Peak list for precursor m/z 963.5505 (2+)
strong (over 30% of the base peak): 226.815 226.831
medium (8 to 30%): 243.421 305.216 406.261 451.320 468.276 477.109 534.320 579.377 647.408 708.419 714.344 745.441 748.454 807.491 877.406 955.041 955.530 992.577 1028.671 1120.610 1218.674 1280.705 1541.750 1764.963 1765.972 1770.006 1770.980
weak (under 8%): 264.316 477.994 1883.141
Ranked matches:
#1 [TMTpro]-TQLTWNAVEGAK[TMTpro] 99%
Formula: C74[13C]14H142N18[15N]4O25 | Theoretical neutral mass: 1925.0868 Da | Mass error: -0.2 ppm | Intensity explained: 34% | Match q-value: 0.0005 | From protein: FecR protein domain-containing protein (Bd1118, Q6MNW2) | Location: 518-529
Matched peaks: 305.22 [whole tag], 406.26 [b1], 451.32 [y1], 534.32 [b2], 579.38 [y3], 647.41 [b3], 708.42 [y4], 748.45 [b4], 807.49 [y5], 955.04 [precursor-NH3²⁺], 992.58 [y7], 1218.67 [b8]

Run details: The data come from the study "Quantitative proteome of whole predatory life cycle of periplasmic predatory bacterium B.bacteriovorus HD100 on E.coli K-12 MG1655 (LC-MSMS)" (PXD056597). The sample was sourced from Bdellovibrio bacteriovorus HD100. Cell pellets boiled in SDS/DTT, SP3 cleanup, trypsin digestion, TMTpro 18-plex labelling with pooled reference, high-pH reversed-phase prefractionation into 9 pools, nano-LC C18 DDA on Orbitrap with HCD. Sample details: strain: HD100 and K-12 MG1655; material: cell pellet; genotype: wild type; medium: Ca/HEPES buffer. The protease here was trypsin. Analysis was carried out on Orbitrap Fusion Lumos.